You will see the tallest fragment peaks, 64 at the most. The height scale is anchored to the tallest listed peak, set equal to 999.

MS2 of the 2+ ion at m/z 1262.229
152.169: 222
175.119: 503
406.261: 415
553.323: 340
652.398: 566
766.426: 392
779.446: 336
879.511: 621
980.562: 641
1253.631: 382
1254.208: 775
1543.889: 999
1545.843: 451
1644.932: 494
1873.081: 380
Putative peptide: (+304.21)-TFVNITPAEVGVLVGK(+304.21)DR (0.90)
PTMs: a TMTpro tag on the N-terminus and a TMTpro tag on K16
Intensity explained: 71%
Backbone bonds with an ion: 8 of 17
From protein: Profilin-1 (PFN1, P07737)
Residues: 39-56
Organism: Homo sapiens
Observed mass: 2522.443 Da
Peak assignments: y1 (175.119), b1 (406.261), b2 (553.323), b3 (652.398), b4 (766.426), y4 (779.446), b5 (879.511), b6 (980.562), y12 (1543.889), y13 (1644.932)

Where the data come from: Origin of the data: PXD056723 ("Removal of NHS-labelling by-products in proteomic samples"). The study's record names Homo sapiens and Bos taurus. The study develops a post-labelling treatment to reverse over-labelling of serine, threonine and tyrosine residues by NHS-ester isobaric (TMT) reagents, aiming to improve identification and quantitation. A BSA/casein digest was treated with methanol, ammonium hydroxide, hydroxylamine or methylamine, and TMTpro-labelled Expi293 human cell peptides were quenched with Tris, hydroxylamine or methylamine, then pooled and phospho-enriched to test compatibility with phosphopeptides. The sample was digested using trypsin. Spectra were recorded on Orbitrap Ascend using HCD fragmentation.